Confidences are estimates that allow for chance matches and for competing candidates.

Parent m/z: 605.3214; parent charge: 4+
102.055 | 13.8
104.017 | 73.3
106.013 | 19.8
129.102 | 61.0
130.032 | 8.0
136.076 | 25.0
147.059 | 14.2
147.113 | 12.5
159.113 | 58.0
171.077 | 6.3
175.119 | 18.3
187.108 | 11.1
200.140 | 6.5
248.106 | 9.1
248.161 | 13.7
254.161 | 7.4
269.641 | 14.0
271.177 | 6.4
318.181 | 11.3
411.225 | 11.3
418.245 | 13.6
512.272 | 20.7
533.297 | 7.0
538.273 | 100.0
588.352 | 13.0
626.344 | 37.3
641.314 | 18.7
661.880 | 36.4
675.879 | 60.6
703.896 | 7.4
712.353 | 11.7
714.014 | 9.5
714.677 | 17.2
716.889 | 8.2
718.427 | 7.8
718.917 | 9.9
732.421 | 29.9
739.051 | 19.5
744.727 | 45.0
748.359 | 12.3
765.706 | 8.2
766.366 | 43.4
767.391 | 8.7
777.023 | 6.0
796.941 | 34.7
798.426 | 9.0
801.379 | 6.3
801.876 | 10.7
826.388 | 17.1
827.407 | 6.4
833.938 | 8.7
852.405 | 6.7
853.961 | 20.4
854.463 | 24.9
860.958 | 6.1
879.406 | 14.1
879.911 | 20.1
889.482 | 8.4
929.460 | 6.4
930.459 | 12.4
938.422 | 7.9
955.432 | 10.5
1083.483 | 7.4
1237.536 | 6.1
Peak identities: y1 +K at 147.113, y2 +T at 248.161, y3 +Y at 411.225, y4 +T at 512.272, y5 +E at 641.314, y6 +A at 712.353, y7 +N at 826.388, y8 +E at 955.432, y19(3+) at 744.727, b2 +SV at 187.108, b11(2+) at 626.344, b12(2+) +V at 675.879, b13(2+) +L at 732.421, b14(2+) +E at 796.941, b15(2+) +N at 853.961, b16(2+) +A at 889.482, y1-H2O at 129.102, a2 at 159.113, Imm-E at 102.055, Imm-Y at 136.076, b15(2+) isotope at 854.463
Assignment: SVTRPPLSREQVLENAETYTK (prob. 0.99)
Modifications: none
Theoretical neutral mass: 2417.2551 Da
Precursor mass error: +0.6 ppm
Explained intensity: 46%
Backbone bonds with an ion: 11 of 20
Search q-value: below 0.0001
From protein: Tyrosine--tRNA ligase (Amuc_0140, B2ULU0)
Residues: 85-105
Protein's organism: Akkermansia muciniphila
Observed mass: 2417.256 Da

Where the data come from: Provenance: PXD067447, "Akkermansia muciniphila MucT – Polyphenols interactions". The material is from Akkermansia muciniphila ATCC BAA-835. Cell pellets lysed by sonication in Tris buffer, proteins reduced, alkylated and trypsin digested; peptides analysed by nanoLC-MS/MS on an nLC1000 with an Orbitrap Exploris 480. Recorded for this sample: strain: MucT (ATCC BAA-835); material: cells; medium: basal medium; treatment: vehicle control; time: 12 h. Digestion: trypsin. The mass spectrometer used was Orbitrap Exploris 480, with HCD as the fragmentation method.